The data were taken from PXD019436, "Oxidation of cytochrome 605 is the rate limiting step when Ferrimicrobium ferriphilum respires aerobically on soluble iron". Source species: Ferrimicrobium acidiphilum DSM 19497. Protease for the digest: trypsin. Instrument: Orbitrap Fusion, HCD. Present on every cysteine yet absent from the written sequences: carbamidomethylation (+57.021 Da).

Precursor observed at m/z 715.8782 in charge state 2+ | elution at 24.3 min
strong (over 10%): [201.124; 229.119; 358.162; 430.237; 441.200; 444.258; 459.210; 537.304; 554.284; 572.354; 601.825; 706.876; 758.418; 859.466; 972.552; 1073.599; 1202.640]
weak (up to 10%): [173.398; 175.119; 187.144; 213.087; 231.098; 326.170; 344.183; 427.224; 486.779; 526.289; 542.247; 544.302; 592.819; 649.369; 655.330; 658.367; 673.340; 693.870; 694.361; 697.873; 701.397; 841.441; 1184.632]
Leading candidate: DLETITGQ(deam)KPATR
How sure: 99%
Other possibilities: -
Elemental formula: C60H103N17O23 | Calculated mass: 1429.7413 Da | Mass error: +0.4 ppm | Matched intensity: 94% | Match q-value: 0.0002 | Protein's organism: Ferrimicrobium acidiphilum | Observed mass: 1429.742 Da
Fragment ions: 175.12 is y1; 201.12 is a2; 213.09 is int. ET-H2O; 229.12 is b2; 231.10 is int. ET; 326.17 is int. LET-H2O; 344.18 is int. LET; 358.16 is b3; 430.24 is y8 2+; 441.20 is b4-H2O; 444.26 is y4; 459.21 is b4; 486.78 is y9 2+; 537.30 is y10 2+; 554.28 is b5-H2O; 572.35 is y5; 592.82 is y11-H2O 2+; 601.83 is y11 2+; 655.33 is b6-H2O; 658.37 is y12 2+; 673.34 is b6; 701.40 is y6; 706.88 is p-H2O 2+; 758.42 is y7; 859.47 is y8; 972.55 is y9; 1073.60 is y10; 1184.63 is y11-H2O; 1202.64 is y11